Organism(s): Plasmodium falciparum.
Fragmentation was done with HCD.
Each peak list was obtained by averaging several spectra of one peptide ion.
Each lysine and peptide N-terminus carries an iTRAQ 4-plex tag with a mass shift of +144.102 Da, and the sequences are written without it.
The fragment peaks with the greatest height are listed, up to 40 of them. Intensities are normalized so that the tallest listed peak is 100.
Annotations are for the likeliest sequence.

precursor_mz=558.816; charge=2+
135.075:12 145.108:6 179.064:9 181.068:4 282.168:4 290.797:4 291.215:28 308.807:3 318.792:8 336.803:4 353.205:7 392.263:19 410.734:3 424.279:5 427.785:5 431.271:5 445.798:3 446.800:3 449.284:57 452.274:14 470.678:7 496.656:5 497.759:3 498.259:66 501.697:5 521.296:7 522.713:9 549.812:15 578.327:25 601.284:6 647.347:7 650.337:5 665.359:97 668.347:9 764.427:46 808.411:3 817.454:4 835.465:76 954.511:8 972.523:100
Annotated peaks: 291.215 = y1 +K; 392.263 = y2 +T; 449.284 = y3 +G; 578.327 = y4 +E; 665.359 = y5 +S; 764.427 = y6 +V; 835.465 = y7 +A; 282.168 = b1 +H; 353.205 = b2 +A; 452.274 = b3 +V; 668.347 = b5 +SE; 431.271 = y3-H2O; 647.347 = y5-H2O; 817.454 = y7-H2O; 521.296 = b4-H2O; 650.337 = b5-H2O; 808.411 = b7-H2O; 424.279 = a3; 549.812 = precursor-H2O^2+; 145.108 = intact tag
Potential peptides:
#1 HAVSEGTK [99%]
Formula: C42[13C]6H81N13[15N]2O15
Theoretical neutral mass: 1115.6179 Da
Explained intensity: 62%
Bond coverage: 7 of 7
Stretches of unproven order: none